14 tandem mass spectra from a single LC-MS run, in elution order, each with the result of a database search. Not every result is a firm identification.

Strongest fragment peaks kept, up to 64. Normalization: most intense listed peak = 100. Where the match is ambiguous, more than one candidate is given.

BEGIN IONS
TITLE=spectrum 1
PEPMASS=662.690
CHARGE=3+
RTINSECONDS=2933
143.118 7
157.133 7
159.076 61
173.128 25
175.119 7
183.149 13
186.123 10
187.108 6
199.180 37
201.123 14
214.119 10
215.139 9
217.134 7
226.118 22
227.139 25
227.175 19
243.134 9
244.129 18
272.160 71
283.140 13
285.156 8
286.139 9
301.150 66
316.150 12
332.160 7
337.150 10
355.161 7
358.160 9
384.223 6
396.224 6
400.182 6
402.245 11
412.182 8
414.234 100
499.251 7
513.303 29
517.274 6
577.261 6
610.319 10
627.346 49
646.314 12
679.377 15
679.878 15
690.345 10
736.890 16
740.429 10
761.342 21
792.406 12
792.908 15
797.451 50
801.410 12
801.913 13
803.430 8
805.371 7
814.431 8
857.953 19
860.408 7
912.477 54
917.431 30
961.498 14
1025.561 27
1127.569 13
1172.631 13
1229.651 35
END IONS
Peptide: SALLEDKGFLDGLNVIN(-17.03)GK (0.70); something unlisted (0.30)
Assignments: 159.076 b2, 186.123 y2-H2O, 187.108 y2-NH3, 199.180 int(LL-CO), 214.119 int(NV), 215.139 int(LE-CO), 227.175 int(LL), 243.134 int(LE), 244.129 int(DK), 272.160 b3, 283.140 y3-H2O, 285.156 int(GLN), 286.139 int(LDG), 301.150 y3, 358.160 int(LED), 384.223 int(GLNV), 396.224 y4-H2O, 400.182 int(DGLN), 414.234 y4, 513.303 y5, 610.319 y6-NH3, 627.346 y6, 679.377 y13²⁺, 679.878 y13²⁺ iso1, 736.890 y14²⁺, 740.429 y7, 792.406 y15-H2O²⁺, 792.908 y15-H2O²⁺ iso1, 797.451 y8, 801.410 y15²⁺, 801.913 y15²⁺ iso1, 814.431 b8, 857.953 y16²⁺, 912.477 y9, 961.498 b9, 1025.561 y10, 1172.631 y11, 1229.651 y12

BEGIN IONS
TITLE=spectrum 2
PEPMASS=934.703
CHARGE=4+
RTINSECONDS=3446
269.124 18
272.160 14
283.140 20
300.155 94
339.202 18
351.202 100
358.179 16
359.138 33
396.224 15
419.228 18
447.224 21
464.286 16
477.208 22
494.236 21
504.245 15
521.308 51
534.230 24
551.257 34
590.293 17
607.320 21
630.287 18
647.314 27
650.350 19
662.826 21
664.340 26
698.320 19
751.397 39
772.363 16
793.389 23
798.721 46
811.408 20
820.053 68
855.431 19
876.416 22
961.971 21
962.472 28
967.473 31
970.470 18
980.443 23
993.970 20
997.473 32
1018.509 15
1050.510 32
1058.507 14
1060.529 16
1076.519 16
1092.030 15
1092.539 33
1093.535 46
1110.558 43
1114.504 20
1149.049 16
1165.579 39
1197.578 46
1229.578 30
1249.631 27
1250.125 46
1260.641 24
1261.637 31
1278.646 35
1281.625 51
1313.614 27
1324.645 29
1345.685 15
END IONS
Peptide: GELFGPNGPQLPAPNMLM(+31.99)MDRIPLM(+15.99)SETEGLFGK (0.20); GELFGPNGPQLPAPNMLMM(+31.99)DRIPLM(+15.99)SETEGLFGK (0.20); something unlisted (0.60)
The doubt is over which residue is modified.
Assignments for the first candidate: 269.124 int(GPN), 272.160 a3, 283.140 int(GPQ), 300.155 b3, 339.202 int(PQL), 351.202 y3, 358.179 int(PLM(+15.99)), 396.224 int(GPQL), 419.228 a4, 447.224 b4, 464.286 y4, 494.236 int(PNGPQ), 504.245 b5, 521.308 y5, 607.320 int(PNGPQL), 650.350 y6, 662.826 y12²⁺, 698.320 b7-NH3, 751.397 y7, 772.363 b8, 820.053 y21³⁺, 967.473 y9, 980.443 b10-NH3, 997.473 b10, 1050.510 y10-CH4SO, 1058.507 y18²⁺, 1092.539 b11-H2O, 1093.535 b11-NH3, 1110.558 b11, 1114.504 y10, 1197.578 b22-H2O²⁺, 1229.578 y21²⁺, 1260.641 b13-H2O, 1261.637 b13-H2O iso1, 1278.646 b13, 1281.625 y23-CH4SO²⁺, 1313.614 y23²⁺, 1324.645 y12

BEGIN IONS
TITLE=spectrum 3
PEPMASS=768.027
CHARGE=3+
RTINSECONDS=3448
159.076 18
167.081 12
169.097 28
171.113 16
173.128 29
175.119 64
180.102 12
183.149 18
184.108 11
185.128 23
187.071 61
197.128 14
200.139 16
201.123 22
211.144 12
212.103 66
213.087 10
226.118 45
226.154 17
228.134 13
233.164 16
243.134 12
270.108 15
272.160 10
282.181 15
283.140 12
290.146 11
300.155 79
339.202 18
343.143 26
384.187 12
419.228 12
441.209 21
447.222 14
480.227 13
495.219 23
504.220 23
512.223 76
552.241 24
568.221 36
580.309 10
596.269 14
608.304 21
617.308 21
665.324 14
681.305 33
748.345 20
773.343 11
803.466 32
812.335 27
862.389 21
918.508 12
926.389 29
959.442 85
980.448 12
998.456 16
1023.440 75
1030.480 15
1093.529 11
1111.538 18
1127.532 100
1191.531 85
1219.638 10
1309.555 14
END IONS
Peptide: GELFGPN(+0.98)GPQLPAPNMLMM(+15.99)DR (0.95)
Organism: Aliivibrio salmonicida | Order not shown by the fragments: G1-E2, G5-G8, P9-Q10, P12-A13, N15-M16, M18-M19
Assignments: 159.076 a2, 169.097 int(PA), 175.119 y1, 183.149 int(LP-CO), 184.108 int(PN-CO), 187.071 b2, 211.144 int(LP), 212.103 int(PN), 213.087 int(PN(+0.98)), 226.118 int(PQ), 243.134 int(EL), 270.108 int(GPN(+0.98)), 272.160 a3, 282.181 int(LPA), 283.140 int(GPQ), 290.146 y2, 300.155 b3, 339.202 int(PQL), 343.143 int(PNM), 419.228 a4, 447.222 b4, 480.227 y8-CH4SO²⁺, 495.219 int(PN(+0.98)GPQ), 504.220 y4-CH4SO, 512.223 y8²⁺, 568.221 y4, 596.269 y10²⁺, 608.304 int(PN(+0.98)GPQL), 617.308 y5-CH4SO, 681.305 y5, 748.345 y6-CH4SO, 773.343 b8, 862.389 y7-CH4SO, 926.389 y7, 959.442 y8-CH4SO, 980.448 b10-H2O, 998.456 b10, 1023.440 y8, 1030.480 y9-CH4SO, 1093.529 b11-H2O, 1111.538 b11, 1127.532 y10-CH4SO, 1191.531 y10

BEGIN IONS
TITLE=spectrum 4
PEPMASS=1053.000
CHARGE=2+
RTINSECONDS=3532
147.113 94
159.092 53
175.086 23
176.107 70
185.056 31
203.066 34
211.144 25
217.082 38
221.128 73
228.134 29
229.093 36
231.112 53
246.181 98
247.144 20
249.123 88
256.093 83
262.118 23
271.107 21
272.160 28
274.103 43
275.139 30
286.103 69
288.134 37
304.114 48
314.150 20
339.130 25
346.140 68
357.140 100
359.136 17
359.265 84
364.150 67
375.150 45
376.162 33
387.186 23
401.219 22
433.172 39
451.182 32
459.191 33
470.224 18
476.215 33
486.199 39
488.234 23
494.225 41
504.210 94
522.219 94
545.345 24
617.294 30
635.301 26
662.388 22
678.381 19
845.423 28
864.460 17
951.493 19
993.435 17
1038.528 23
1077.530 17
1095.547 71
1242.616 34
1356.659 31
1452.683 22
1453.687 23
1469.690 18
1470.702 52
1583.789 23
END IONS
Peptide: FTDSAINNFGSSW(+31.99)TWLVK (0.30); FTDSAINNFGSSWTW(+31.99)LVK (0.30); something unlisted (0.40)
The doubt is over which residue is modified.
Assignments for the first candidate: 147.113 y1, 159.092 imm(W), 185.056 int(DS-H2O), 203.066 int(DS), 217.082 int(TD), 221.128 a2, 228.134 int(IN), 229.093 int(NN), 231.112 b2-H2O, 246.181 y2, 249.123 b2, 256.093 int(DSA-H2O), 262.118 int(NF), 272.160 int(SAI), 274.103 int(DSA), 286.103 int(TDS-H2O), 288.134 int(TW), 304.114 int(TDS), 346.140 b3-H2O, 359.265 y3, 364.150 b3, 375.150 int(TDSA), 376.162 int(NNF), 387.186 int(DSAI), 401.219 int(TWL), 433.172 b4-H2O, 451.182 b4, 494.225 a5, 504.210 b5-H2O, 522.219 b5, 545.345 y4, 617.294 b6-H2O, 635.301 b6, 864.460 y6, 951.493 y7, 993.435 b9-NH3, 1038.528 y8, 1077.530 y9-H2O, 1095.547 y9, 1242.616 y10, 1356.659 y11, 1452.683 y12-H2O, 1453.687 y12-H2O iso1, 1470.702 y12, 1583.789 y13

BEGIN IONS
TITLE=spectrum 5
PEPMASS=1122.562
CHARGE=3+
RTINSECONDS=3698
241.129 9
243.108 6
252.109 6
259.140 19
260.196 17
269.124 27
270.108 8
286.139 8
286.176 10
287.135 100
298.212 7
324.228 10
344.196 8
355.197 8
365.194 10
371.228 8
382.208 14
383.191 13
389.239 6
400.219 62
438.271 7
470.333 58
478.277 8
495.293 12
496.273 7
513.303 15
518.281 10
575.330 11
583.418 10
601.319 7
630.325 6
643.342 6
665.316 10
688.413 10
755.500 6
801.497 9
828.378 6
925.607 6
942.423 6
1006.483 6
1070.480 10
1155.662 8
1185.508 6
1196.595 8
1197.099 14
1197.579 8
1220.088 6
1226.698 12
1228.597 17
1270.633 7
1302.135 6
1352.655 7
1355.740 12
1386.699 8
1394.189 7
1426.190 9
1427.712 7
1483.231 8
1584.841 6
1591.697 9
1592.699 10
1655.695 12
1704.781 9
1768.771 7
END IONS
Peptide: NTALLFTFPLINHLINNNQDQNYM(+15.99)EEIK via the M+2 peak (0.99)
Organism: Aliivibrio salmonicida | Order not shown by the fragments: N1-A3, P9-L14, N16-Q19, I27-K28
Assignments: 243.108 int(NQ), 252.109 int(NH), 259.140 a3, 260.196 y2, 269.124 b3-H2O, 270.108 b3-NH3, 286.176 int(TAL), 287.135 b3, 298.212 int(ALL), 324.228 int(PLI), 365.194 int(INH), 371.228 y3-H2O, 382.208 b4-H2O, 383.191 b4-NH3, 389.239 y3, 400.219 b4, 438.271 int(PLIN), 478.277 int(LINH), 495.293 b5-H2O, 496.273 b5-NH3, 513.303 b5, 518.281 y4, 575.330 int(PLINH), 601.319 y5-CH4SO, 643.342 b6-NH3, 665.316 y5, 688.413 int(PLINHL), 828.378 y6, 942.423 y7, 1006.483 y8-CH4SO, 1070.480 y8, 1185.508 y9, 1196.595 y20-CH4SO²⁺, 1197.099 y20-CH4SO²⁺ iso1, 1220.088 y20-NH3²⁺, 1228.597 y20²⁺, 1302.135 y21²⁺, 1352.655 y22²⁺, 1394.189 y23-CH4SO²⁺, 1426.190 y23²⁺, 1591.697 y13-CH4SO, 1592.699 y13-CH4SO iso1, 1655.695 y13, 1704.781 y14-CH4SO, 1768.771 y14

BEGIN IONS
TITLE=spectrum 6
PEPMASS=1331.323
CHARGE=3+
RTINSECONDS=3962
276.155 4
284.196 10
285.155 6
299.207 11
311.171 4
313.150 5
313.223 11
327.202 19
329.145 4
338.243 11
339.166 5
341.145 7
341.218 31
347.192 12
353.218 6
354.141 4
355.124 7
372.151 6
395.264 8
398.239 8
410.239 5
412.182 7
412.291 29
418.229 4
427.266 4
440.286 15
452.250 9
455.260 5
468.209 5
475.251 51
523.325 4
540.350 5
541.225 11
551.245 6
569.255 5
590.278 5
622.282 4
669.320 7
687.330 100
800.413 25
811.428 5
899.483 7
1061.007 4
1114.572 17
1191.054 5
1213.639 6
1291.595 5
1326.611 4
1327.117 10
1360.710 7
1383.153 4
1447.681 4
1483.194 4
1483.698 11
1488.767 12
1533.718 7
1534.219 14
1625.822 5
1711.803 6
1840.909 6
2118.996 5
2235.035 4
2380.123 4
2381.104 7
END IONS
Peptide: GILGVQGGELTAELAEAFDYDTNHGAFVSQVLPDGAAEK via the M+2 peak (0.99)
Organism: Aliivibrio salmonicida | Order not shown by the fragments: G1-L3, G7-E9, A15-A17, F18-D19, Y20-D21, T22-N23, G25-A26, S29-Q30, E38-K39
Assignments: 276.155 y2, 284.196 b3, 285.155 int(GVQ), 313.223 a4, 329.145 int(GAAE), 341.145 int(PDGA), 341.218 b4, 347.192 y3, 372.151 int(QGGE), 398.239 int(LGVQ), 412.182 int(PDGAA), 412.291 a5, 418.229 y4, 440.286 b5, 475.251 y5, 541.225 int(PDGAAE), 590.278 y6, 669.320 y7-H2O, 687.330 y7, 800.413 y8, 811.428 b9, 899.483 y9, 1114.572 y11, 1191.054 y22²⁺, 1213.639 y12, 1326.611 y25²⁺, 1327.117 y25²⁺ iso1, 1360.710 y13, 1383.153 y26²⁺, 1447.681 y27²⁺, 1483.194 y28²⁺, 1483.698 y28²⁺ iso1, 1488.767 y15, 1533.718 y29²⁺, 1534.219 y29²⁺ iso1, 1625.822 y16, 1711.803 y33²⁺, 1840.909 y18, 2118.996 y20, 2381.104 y22

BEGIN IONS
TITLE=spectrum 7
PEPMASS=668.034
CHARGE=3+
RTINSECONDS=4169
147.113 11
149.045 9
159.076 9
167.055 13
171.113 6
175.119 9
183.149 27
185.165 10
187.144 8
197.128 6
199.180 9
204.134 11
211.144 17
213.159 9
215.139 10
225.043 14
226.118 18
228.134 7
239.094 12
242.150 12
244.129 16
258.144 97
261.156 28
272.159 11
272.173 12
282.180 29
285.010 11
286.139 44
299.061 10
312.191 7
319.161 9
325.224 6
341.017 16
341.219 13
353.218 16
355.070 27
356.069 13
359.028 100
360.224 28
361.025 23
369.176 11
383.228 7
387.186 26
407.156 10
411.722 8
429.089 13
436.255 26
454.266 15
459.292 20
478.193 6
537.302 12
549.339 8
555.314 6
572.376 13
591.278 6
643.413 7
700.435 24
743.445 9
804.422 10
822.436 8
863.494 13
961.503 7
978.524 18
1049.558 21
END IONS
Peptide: (+57.02)-DLTPIAATIADYGAIVVNK (0.70); something unlisted (0.30)
Assignments: 147.113 y1, 242.150 int(GAI), 244.129 y2-NH3, 258.144 a2, 261.156 y2, 282.180 int(PIA), 286.139 b2, 312.191 int(LTP), 341.219 int(GAIV), 353.218 int(PIAA), 360.224 y3, 369.176 b3-H2O, 383.228 int(TPIA), 387.186 b3, 407.156 int(ADYG), 454.266 int(PIAAT), 459.292 y4, 572.376 y5, 643.413 y6, 700.435 y7, 822.436 b8-H2O, 863.494 y8, 961.503 y9-NH3, 978.524 y9, 1049.558 y10

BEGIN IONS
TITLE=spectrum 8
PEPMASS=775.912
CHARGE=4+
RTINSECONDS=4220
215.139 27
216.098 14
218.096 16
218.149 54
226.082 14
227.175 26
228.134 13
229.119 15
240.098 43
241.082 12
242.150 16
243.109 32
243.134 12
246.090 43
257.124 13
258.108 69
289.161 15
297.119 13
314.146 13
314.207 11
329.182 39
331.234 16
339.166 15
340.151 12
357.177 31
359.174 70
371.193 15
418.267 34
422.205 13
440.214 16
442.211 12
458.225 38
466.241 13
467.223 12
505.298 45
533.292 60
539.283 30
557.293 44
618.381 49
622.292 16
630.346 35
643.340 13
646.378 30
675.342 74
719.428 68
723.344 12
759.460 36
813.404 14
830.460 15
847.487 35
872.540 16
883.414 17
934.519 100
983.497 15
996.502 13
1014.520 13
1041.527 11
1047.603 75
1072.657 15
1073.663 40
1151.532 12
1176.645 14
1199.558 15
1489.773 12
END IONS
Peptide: SLQEVEQSLLNQAGIGQQELSQTLSSIAK via the M+1 peak (0.95)
Organism: Aliivibrio salmonicida | Order not shown by the fragments: S1-Q3, E6-I15, G16-Q18, A28-K29
Assignments: 215.139 int(TL), 216.098 int(QS), 218.149 y2, 227.175 int(LL), 228.134 int(LN), 229.119 int(EV), 240.098 int(QE-H2O), 242.150 int(LQ), 243.109 int(NQ), 243.134 int(EL), 257.124 int(QQ), 258.108 int(QE), 314.146 int(NQA), 314.207 y3-NH3, 329.182 b3, 331.234 y3, 339.166 int(QEV-H2O), 357.177 int(QEV), 371.193 int(LQE), 418.267 y4, 440.214 b4-H2O, 458.225 b4, 505.298 y5, 539.283 b5-H2O, 557.293 b5, 618.381 y6, 719.428 y7, 847.487 y8, 883.414 b8-H2O, 934.519 y9, 996.502 b9-H2O, 1047.603 y10, 1176.645 y11, 1489.773 y14

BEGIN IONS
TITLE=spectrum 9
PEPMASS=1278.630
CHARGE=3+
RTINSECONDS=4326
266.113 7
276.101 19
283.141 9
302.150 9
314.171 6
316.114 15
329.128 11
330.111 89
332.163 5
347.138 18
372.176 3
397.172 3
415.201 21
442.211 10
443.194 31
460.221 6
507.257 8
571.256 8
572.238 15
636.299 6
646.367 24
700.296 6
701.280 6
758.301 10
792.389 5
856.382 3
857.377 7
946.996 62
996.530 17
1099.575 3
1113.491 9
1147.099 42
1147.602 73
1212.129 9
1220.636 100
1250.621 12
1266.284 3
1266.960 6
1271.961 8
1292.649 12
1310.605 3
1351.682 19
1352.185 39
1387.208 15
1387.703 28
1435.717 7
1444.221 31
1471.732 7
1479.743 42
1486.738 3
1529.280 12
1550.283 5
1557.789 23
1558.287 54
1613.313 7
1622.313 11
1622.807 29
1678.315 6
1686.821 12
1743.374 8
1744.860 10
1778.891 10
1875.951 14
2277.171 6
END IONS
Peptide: QM(+15.99)ALEEGVANAFDFPGFVPAYIRPLFC(+57.02)EGIGPFR via the M+2 peak (0.90)
Organism: Aliivibrio salmonicida | Order not shown by the fragments: Q1-M2, F12-D13, P15-F17, P19-R23, P24-E28, G29-R34
Assignments: 276.101 b2, 283.141 b3-CH4SO, 302.150 int(FPG), 314.171 int(ALE), 316.114 int(EEG), 329.128 b3-H2O, 330.111 b3-NH3, 332.163 int(M(+15.99)AL), 347.138 b3, 372.176 int(LEE), 442.211 b4-H2O, 443.194 b4-NH3, 460.221 b4, 571.256 b5-H2O, 572.238 b5-NH3, 646.367 y6, 700.296 b6-H2O, 701.280 b6-NH3, 758.301 b7-NH3, 856.382 b8-H2O, 857.377 b8-NH3, 946.996 y16²⁺, 996.530 y17²⁺, 1113.491 b11-NH3, 1147.099 y20²⁺, 1147.602 y20²⁺ iso1, 1212.129 y21-NH3²⁺, 1220.636 y21²⁺, 1271.961 precursor-H2O³⁺, 1292.649 y11, 1351.682 y23²⁺, 1352.185 y23²⁺ iso1, 1387.208 y24²⁺, 1387.703 y24²⁺ iso1, 1435.717 y25-NH3²⁺, 1444.221 y25²⁺, 1479.743 y26²⁺, 1529.280 y27²⁺, 1557.789 y28²⁺, 1558.287 y28²⁺ iso1, 1613.313 y29-H2O²⁺, 1622.313 y29²⁺, 1622.807 y29²⁺ iso1, 1678.315 y30-NH3²⁺, 1686.821 y30²⁺, 1743.374 y31²⁺, 1778.891 y32²⁺, 1875.951 y16-NH3

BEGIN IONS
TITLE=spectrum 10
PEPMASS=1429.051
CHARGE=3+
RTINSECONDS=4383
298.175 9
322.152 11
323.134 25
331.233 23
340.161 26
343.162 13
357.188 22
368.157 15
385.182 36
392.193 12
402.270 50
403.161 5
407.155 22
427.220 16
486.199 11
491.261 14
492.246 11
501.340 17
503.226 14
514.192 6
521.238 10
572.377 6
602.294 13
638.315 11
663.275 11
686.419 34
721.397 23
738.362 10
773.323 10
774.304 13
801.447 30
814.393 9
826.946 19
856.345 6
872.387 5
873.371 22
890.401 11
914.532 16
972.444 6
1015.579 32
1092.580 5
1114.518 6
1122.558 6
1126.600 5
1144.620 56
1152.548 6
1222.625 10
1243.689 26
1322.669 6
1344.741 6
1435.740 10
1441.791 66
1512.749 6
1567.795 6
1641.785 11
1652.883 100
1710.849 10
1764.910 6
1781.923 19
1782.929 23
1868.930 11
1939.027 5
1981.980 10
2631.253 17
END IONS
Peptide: NNGVYDQVVAALVDHSWIEFSGVEPNPTVETLDNAVAIAK via the M+3 peak (0.90)
Organism: Aliivibrio salmonicida | Order not shown by the fragments: N1-V4, Y5-D6, Q7-V8, V9-I18, E19-V23, P25-N26, I38-K40
Assignments: 298.175 int(PTV), 331.233 y3, 343.162 int(DQV), 357.188 a4, 368.157 b4-NH3, 385.182 b4, 402.270 y4, 407.155 int(YDQ), 427.220 int(PTVE), 501.340 y5, 572.377 y6, 638.315 int(PNPTVE), 663.275 b6, 686.419 y7, 721.397 y14²⁺, 773.323 b7-H2O, 774.304 b7-NH3, 801.447 y8, 826.946 y16²⁺, 872.387 b8-H2O, 873.371 b8-NH3, 890.401 b8, 914.532 y9, 972.444 b9-NH3, 1015.579 y10, 1114.518 b11-NH3, 1126.600 y11-H2O, 1144.620 y11, 1243.689 y12, 1344.741 y13, 1441.791 y14, 1567.795 y29-NH3²⁺, 1652.883 y16, 1764.910 y17-NH3, 1781.923 y17, 1782.929 y17 iso1, 1981.980 b18

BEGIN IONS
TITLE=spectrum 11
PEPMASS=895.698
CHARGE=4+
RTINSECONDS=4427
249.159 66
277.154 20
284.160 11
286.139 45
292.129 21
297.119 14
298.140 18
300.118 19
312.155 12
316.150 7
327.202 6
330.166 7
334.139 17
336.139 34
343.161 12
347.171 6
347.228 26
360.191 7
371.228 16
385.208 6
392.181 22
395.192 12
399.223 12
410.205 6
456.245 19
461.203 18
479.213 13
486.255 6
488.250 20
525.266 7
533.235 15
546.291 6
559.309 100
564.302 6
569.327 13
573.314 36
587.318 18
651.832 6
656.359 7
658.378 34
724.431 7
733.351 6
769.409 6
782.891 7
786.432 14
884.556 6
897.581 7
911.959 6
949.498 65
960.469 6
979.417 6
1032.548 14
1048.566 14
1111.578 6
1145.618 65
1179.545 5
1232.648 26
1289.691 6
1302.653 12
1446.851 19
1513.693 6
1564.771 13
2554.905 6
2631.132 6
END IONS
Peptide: YLDSIGLDTYLDMAKEFEQLSPVYQVPDSIK via the M+2 peak (0.90)
Organism: Aliivibrio salmonicida | Order not shown by the fragments: Y1-L2, I5-L20, P27-D28, S29-K31
Assignments: 249.159 a2, 277.154 b2, 284.160 int(SPV), 286.139 int(GLD), 292.129 int(YQ), 298.140 int(LDS-H2O), 300.118 int(PDS), 312.155 int(VPD), 316.150 int(LDS), 330.166 int(LDT), 347.228 y3, 360.191 int(PVY), 371.228 int(SIGL), 385.208 y7-NH3²⁺, 392.181 b3, 399.223 int(IGLD), 461.203 b4-H2O, 479.213 b4, 488.250 int(PVYQ), 559.309 y5, 564.302 y10-H2O²⁺, 573.314 y10²⁺, 587.318 int(PVYQV), 658.378 y6, 769.409 y7-NH3, 786.432 y7, 949.498 y8, 960.469 b9-H2O, 1048.566 y9, 1145.618 y10, 1232.648 y11

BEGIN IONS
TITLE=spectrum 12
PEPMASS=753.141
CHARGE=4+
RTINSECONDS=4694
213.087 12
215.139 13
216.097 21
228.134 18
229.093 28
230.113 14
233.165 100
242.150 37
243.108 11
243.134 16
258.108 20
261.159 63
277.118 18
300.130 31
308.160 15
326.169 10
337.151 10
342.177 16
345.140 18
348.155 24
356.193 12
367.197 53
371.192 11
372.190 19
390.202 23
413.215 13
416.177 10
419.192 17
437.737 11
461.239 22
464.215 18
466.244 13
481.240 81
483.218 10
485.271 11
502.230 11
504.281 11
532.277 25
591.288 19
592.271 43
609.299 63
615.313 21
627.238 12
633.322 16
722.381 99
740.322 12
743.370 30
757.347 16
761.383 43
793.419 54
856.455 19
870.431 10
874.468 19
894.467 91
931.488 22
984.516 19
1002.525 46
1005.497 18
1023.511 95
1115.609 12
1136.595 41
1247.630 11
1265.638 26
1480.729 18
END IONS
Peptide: LFEAATQIGAILNNASQEIETALQNYGK via the M+2 peak (0.95)
Organism: Aliivibrio salmonicida | Order not shown by the fragments: L1-F2, L12-A15, S16-Q17, Y26-K28
Assignments: 215.139 int(EI-CO), 216.097 int(SQ), 228.134 int(LN), 229.093 int(NN), 230.113 int(TQ), 233.165 a2, 242.150 int(QI), 243.108 int(QN), 243.134 int(EI), 258.108 int(QE), 261.159 b2, 277.118 int(FE), 300.130 int(NNA), 342.177 int(LNN), 345.140 int(SQE), 348.155 int(FEA), 356.193 int(LQN), 367.197 y3, 371.192 int(QEI), 372.190 b3-H2O, 390.202 b3, 413.215 int(LNNA), 416.177 int(ASQE), 419.192 int(FEAA), 461.239 b4, 464.215 y4-NH3, 481.240 y4, 504.281 a5, 532.277 b5, 592.271 y5-NH3, 609.299 y5, 615.313 b6-H2O, 633.322 b6, 722.381 y6, 743.370 b7-H2O, 761.383 b7, 793.419 y7, 856.455 b8-H2O, 874.468 b8, 894.467 y8, 931.488 b9, 984.516 b10-H2O, 1002.525 b10, 1005.497 y9-H2O, 1023.511 y9, 1115.609 b11, 1136.595 y10, 1247.630 y11-H2O, 1265.638 y11, 1480.729 y13

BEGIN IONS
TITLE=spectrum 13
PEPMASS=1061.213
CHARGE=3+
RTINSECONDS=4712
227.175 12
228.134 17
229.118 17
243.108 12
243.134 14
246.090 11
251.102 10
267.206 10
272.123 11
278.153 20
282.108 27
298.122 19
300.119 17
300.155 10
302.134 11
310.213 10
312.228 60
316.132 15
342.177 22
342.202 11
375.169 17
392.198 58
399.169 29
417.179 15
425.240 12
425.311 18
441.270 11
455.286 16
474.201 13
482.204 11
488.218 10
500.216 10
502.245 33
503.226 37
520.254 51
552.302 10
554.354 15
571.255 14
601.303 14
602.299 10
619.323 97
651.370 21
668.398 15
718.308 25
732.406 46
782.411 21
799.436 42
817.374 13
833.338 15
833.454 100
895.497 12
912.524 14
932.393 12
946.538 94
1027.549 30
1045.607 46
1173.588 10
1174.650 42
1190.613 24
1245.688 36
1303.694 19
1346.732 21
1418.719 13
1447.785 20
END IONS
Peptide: VVLLENMLDYIDPSMTTAEVITIVQNMK via the M+1 peak (0.99)
Organism: Aliivibrio salmonicida | Order not shown by the fragments: V1-L3, P13-M15, M27-K28
Assignments: 227.175 int(LL), 228.134 int(VQ), 229.118 int(LD), 243.108 int(QN), 243.134 int(LE), 246.090 int(NM), 278.153 y2, 282.108 int(DPS-H2O), 298.122 int(PSM-H2O), 300.119 int(DPS), 300.155 int(AEV), 302.134 int(TAE), 312.228 b3, 316.132 int(PSM), 342.177 int(VQN), 342.202 int(EVI), 375.169 y3-NH3, 392.198 y3, 417.179 int(PSMT), 425.311 b4, 455.286 int(VLLE), 474.201 int(NMLD), 488.218 int(LENM), 502.245 y4-H2O, 503.226 y4-NH3, 520.254 y4, 554.354 b5, 602.299 y5-NH3, 619.323 y5, 651.370 b6-NH3, 668.398 b6, 732.406 y6, 782.411 b7-NH3, 799.436 b7, 833.454 y7, 895.497 b8-NH3, 912.524 b8, 946.538 y8, 1027.549 b9, 1045.607 y9, 1173.588 b10-NH3, 1174.650 y10, 1190.613 b10, 1245.688 y11, 1303.694 b11, 1346.732 y12, 1418.719 b12, 1447.785 y13

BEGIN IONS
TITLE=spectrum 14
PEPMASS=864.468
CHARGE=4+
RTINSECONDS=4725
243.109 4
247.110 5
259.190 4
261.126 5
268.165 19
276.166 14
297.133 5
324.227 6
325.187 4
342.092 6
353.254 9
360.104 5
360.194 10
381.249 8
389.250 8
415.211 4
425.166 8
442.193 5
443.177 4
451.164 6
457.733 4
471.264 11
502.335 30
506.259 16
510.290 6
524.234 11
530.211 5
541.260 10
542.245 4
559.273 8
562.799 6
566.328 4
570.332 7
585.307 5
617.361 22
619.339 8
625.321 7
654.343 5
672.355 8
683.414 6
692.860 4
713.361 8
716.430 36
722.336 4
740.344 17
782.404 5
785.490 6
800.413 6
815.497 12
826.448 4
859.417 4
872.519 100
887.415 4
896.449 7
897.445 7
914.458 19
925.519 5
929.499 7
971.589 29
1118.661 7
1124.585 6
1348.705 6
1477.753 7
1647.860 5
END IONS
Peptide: QTETVLGANPLIM(+15.99)VLPIGIEDDFVGVVDLLTR via the M+1 peak (0.99)
Organism: Aliivibrio salmonicida | Order not shown by the fragments: Q1-V5, G7-A8, P10-L11, I12-L15, P16-I17, G18-I19, T31-R32
Assignments: 243.109 int(GAN), 247.110 int(M(+15.99)V), 261.126 int(IM(+15.99)), 268.165 int(PIG), 276.166 y2, 324.227 int(PLI), 325.187 int(NPL), 342.092 int(EDD-H2O), 360.104 int(EDD), 360.194 int(IM(+15.99)V), 381.249 int(LPIG), 389.250 y3, 442.193 b4-H2O, 443.177 b4-NH3, 471.264 int(PLIM(+15.99)), 502.335 y4, 510.290 int(PIGIE), 541.260 b5-H2O, 542.245 b5-NH3, 559.273 b5, 570.332 int(PLIM(+15.99)V), 617.361 y5, 625.321 int(PIGIED), 654.343 b6-H2O, 672.355 b6, 683.414 int(PLIM(+15.99)VL), 716.430 y6, 782.404 b8-H2O, 800.413 b8, 815.497 y7, 872.519 y8, 896.449 b9-H2O, 897.445 b9-H2O iso1, 914.458 b9, 929.499 y17²⁺, 971.589 y9, 1118.661 y10, 1124.585 b11, 1348.705 y12, 1477.753 y13, 1647.860 y15

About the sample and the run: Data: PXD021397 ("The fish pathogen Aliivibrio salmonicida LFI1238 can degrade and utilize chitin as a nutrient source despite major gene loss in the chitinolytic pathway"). Species sampled: Aliivibrio salmonicida LFI1238. The sample: strain: LFI1238; medium: minimal medium with 1% beta-chitin as sole carbon source; time: mid-exponential phase. Digestion: trypsin. The mass spectrometer used was Q Exactive, with HCD as the fragmentation method.